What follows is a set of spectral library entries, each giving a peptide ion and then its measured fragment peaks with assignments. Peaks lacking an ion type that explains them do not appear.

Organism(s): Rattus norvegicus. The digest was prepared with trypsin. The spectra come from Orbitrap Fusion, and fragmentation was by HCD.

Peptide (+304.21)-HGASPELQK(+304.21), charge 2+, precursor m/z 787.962
305.214(44%) [intact tag] 414.278(75%) [a1] 442.273(100%) [b1] 451.319(36%) [y1] 499.294(39%) [b2]
579.378(57%) [y2] 692.462(58%) [y3] 865.449(6%) [b6-H2O] 883.459(59%) [b6] 968.547(4%) [a7]
978.530(7%) [b7-H2O] 996.543(15%) [b7] 1076.626(5%) [y7] 1124.599(4%) [b8] 1133.647(25%) [y8]
Probability: 95%

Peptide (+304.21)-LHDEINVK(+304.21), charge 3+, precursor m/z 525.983
217.082(4%) [int DE-CO] 245.077(10%) [int DE] 253.093(14%) [int HD] 278.182(38%) [b2(2+)] 305.214(24%) [intact tag]
326.690(4%) [b3-H2O(2+)] 335.695(100%) [b3(2+)] 364.125(3%) [int HDE-H2O] 382.135(4%) [int HDE] 390.303(18%) [a1]
391.211(3%) [b4-H2O(2+)] 400.217(53%) [b4(2+)] 418.298(79%) [b1] 451.320(59%) [y1] 456.759(4%) [b5(2+)]
513.781(3%) [b6(2+)] 550.388(17%) [y2] 555.357(13%) [b2] 647.404(5%) [y3-NH3] 664.431(16%) [y3]
670.384(13%) [b3] 771.432(2%) [a4] 799.426(7%) [b4]
Probability: 99%

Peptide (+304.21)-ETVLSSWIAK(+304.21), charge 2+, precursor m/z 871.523
159.092(13%) [Imm-W] 201.123(5%) [int TV] 274.118(6%) [int SW] 305.214(29%) [intact tag] 406.262(20%) [a1]
434.257(71%) [b1] 451.320(98%) [y1] 474.234(4%) [int LSSW] 507.310(11%) [a2] 517.294(16%) [b2-H2O]
522.357(100%) [y2] 535.305(78%) [b2] 606.378(28%) [a3] 616.362(18%) [b3-H2O] 634.373(81%) [b3]
635.441(36%) [y3] 719.463(8%) [a4] 747.457(63%) [b4] 806.493(4%) [a5] 816.478(17%) [b5-H2O]
821.520(19%) [y4] 834.489(32%) [b5] 893.524(5%) [a6] 903.511(45%) [b6-H2O] 908.553(16%) [y5]
921.521(28%) [b6] 995.584(19%) [y6] 1079.605(14%) [a7] 1089.589(22%) [b7-H2O] 1107.599(9%) [b7]
1108.666(12%) [y7] 1220.684(14%) [b8] 1291.721(8%) [b9]
Probability: 99%